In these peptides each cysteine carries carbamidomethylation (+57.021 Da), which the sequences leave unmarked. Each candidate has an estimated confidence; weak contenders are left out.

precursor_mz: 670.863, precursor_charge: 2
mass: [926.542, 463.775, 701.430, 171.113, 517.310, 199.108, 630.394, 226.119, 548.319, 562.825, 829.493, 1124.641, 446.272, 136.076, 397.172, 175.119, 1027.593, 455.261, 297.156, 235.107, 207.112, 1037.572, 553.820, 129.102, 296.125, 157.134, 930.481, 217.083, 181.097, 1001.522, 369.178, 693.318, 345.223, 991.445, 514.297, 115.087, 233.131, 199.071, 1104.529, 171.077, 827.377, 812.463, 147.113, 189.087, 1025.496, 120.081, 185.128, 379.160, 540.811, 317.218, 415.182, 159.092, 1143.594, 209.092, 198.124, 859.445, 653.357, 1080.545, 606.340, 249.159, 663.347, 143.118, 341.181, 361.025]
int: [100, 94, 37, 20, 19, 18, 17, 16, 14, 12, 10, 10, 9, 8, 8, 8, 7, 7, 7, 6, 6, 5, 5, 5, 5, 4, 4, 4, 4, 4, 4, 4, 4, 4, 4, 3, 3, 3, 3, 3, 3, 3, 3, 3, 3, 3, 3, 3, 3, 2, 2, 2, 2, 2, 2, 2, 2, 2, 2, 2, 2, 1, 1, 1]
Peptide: ESPTPQALATGIR
Posterior probability: 99%
Not ruled out: none
Modified residues: none
Matched intensity: 80%
Bond coverage: 11 of 12
From protein: Uroporphyrinogen-III synthase (Mgu, P10746)
Organism: Homo sapiens
Measured neutral mass: 1339.711 Da
Stretches of unproven order: G11-I12
Fragment assignments: 143.12: int GI-CO; 157.13: int AL-CO; 171.11: int GI; 175.12: y(1); 181.10: int PT-H2O; 185.13: int AL; 189.09: a(2); 198.12: int PQ-CO; 199.07: b(2)-H2O; 199.11: int PT; 217.08: b(2); 226.12: int PQ; 296.13: b(3)-H2O; 297.16: int PQA; 345.22: y(3); 397.17: b(4)-H2O; 415.18: b(4); 446.27: y(4); 455.26: y(9)-NH3^2; 463.78: y(9)^2; 514.30: y(10)^2; 517.31: y(5); 553.82: y(11)-H2O^2; 562.83: y(11)^2; 606.34: y(12)^2; 630.39: y(6); 693.32: b(7)-H2O; 701.43: y(7); 812.46: y(8)-NH3; 829.49: y(8); 926.54: y(9); 1027.59: y(10); 1124.64: y(11)

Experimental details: Species sampled: Homo sapiens. Dissociation method: HCD.